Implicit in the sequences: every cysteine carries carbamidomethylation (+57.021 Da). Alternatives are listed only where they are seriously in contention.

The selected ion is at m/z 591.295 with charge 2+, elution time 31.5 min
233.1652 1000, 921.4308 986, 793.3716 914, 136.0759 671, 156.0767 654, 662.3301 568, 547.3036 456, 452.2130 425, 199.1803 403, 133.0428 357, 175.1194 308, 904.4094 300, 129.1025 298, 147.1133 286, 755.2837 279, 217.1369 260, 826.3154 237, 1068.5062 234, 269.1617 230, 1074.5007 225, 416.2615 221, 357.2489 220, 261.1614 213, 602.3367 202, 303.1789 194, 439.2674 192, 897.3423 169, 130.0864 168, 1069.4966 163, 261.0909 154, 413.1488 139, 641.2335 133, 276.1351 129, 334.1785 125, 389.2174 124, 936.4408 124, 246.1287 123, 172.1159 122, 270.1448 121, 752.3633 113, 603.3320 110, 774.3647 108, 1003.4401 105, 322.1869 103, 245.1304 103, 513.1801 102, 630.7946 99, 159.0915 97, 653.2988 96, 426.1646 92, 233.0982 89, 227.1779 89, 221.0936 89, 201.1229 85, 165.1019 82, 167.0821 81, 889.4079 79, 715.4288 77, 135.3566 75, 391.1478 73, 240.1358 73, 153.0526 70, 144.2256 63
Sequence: LFQMDMIQR - 99%
Monoisotopic mass: 1180.5733 Da
Backbone bonds with an ion: 8 of 8
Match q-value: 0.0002
Precursor neutral mass: 1180.575 Da
Annotated peaks: 175.1194 (y1), 217.1369 (internal-MI-CO), 233.1652 (a2), 245.1304 (internal-MI), 261.1614 (b2), 276.1351 (internal-FQ), 303.1789 (y2), 389.2174 (b3), 416.2615 (y3), 452.2130 (y7-H2O++), 547.3036 (y4), 662.3301 (y5), 793.3716 (y6), 904.4094 (y7-NH3), 921.4308 (y7), 1068.5062 (y8)

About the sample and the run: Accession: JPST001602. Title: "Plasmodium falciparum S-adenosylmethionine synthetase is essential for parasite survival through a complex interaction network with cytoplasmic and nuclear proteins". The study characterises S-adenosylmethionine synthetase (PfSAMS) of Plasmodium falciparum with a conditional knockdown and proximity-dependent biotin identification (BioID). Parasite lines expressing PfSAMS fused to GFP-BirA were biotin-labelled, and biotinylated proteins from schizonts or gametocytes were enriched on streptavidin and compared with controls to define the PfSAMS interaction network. The sample: organism: Plasmodium falciparum; strain: NF54; extract: streptavidin pull-down of biotinylated proteins; method: nanoLC-MS/MS Orbitrap Exploris 480 DDA positive mode. Proteolysis was carried out with trypsin. Tandem mass spectra were obtained by HCD.